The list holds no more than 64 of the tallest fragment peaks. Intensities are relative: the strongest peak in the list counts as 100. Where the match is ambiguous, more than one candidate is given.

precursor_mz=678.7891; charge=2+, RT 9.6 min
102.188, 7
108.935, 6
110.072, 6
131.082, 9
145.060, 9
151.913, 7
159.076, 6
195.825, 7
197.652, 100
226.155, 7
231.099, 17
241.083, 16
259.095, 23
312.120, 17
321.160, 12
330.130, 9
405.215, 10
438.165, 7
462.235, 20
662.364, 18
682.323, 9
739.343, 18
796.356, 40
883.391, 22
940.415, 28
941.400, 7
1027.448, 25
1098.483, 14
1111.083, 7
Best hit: EEASGSGGGYGGGSGK
How sure: secure
PTMs: none
Formula: C53H81N17O25
Theoretical neutral mass: 1355.5590 Da
Intensity explained: 60%
Bond coverage: 9 of 15
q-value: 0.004
Protein's organism: Homo sapiens
Residues whose order the peaks leave open: G9-Y10, G12-K16
Annotated peaks: 131.082 [internal-AS-28]; 145.060 [internal-SG]; 159.076 [internal-AS]; 231.099 [a2]; 241.083 [b2-18]; 259.095 [b2]; 312.120 [b3-18]; 330.130 [b3]; 405.215 [y5]; 462.235 [y6]; 682.323 [y8]; 739.343 [y9]; 796.356 [y10]; 883.391 [y11]; 940.415 [y12]; 1027.448 [y13]; 1098.483 [y14]

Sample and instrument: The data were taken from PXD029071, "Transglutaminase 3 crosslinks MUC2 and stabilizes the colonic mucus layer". Organism(s): Mus musculus. The protease used was trypsin. The mass spectrometer was Q Exactive HF.